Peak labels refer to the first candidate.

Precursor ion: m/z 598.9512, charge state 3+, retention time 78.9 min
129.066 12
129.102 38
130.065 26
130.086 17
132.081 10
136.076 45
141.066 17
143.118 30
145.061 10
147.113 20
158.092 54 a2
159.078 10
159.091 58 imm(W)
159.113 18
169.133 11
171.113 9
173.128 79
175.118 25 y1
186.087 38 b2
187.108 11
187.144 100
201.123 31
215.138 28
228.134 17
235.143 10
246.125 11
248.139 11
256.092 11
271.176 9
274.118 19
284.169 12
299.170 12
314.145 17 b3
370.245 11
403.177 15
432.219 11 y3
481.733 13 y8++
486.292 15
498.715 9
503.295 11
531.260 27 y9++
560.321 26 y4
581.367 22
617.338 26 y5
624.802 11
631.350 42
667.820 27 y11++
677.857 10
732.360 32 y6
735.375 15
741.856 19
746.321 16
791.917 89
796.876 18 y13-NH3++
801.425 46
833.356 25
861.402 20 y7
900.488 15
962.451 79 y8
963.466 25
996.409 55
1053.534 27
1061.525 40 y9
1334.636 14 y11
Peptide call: NAQFSWVTEDGKQER - firm, 99%
PTMs: none; Calculated mass: 1793.8333 Da; Precursor error: -0.8 ppm; Matched intensity: 32%; Bonds covered: 11 of 14; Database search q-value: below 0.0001

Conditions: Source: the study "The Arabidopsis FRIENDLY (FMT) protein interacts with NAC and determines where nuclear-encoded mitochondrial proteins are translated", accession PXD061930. The material is from Arabidopsis thaliana. Recorded for this sample: material: seedlings; time: 8 days growth, 6 h biotin labelling; medium: liquid medium; extract: streptavidin-purified biotinylated proteins, on-bead trypsin digest. Digestion: trypsin. Spectra were acquired on Q Exactive Plus.